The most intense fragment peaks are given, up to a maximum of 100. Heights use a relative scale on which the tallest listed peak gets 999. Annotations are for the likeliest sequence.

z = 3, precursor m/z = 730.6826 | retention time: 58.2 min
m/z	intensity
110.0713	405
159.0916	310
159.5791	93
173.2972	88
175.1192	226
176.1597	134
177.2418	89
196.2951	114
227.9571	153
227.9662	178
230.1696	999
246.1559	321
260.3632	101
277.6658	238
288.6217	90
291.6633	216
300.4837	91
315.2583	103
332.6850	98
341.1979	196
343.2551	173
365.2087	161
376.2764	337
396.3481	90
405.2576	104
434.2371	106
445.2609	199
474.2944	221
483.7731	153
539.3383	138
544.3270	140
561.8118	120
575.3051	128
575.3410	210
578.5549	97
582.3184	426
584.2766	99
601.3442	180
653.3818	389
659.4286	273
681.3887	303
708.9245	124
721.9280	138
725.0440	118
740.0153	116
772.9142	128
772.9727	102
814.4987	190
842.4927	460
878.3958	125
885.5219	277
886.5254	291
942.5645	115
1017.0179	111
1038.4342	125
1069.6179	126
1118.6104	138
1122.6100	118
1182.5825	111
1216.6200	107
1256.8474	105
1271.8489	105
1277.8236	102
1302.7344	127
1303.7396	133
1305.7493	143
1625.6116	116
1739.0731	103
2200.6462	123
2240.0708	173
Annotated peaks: y1 +R at 175.1192, y2 +A at 246.1559, y9 at 878.3958, y10 +C[+57.0215] at 1038.4342, b2 +[+229.1629]-TN at 445.2609, b3 +H at 582.3184, b3²⁺ at 291.6633, b4 +V at 681.3887, b4²⁺ at 341.1979, b5²⁺ +W at 434.2371, b6²⁺ +V at 483.7731, b4-NH3²⁺ at 332.6850, Imm-H at 110.0713, Imm-W at 159.0916, intact tag at 230.1696
Proposed peptides: {"[+229.1629]-TNHVWVWC[+57.0215]GQSSTGDAR": "99%"}
PTMs: a TMT 6/10/11-plex tag on the N-terminus and carbamidomethylation on C8
Monoisotopic mass: 2189.0275 Da
Precursor mass error: -0.7 ppm
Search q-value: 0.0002
Protein match: Villin-like protein quail (qua, Q23989)
Taxon: Drosophila melanogaster
Measured neutral mass: 2189.026 Da
Stretches of unproven order: T1-N2, G9-D15

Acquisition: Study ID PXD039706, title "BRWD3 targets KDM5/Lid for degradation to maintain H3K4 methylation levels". This one is from Drosophila melanogaster. The sample: material: embryos; time: 18-24 h after egg laying; extract: anti-HA immunoprecipitation; mixed conditions: BRWD3-HA IP and Oregon-R control IP, 3 replicates each. Cleaved with trypsin. Note that the data were acquired on Orbitrap Fusion with HCD fragmentation.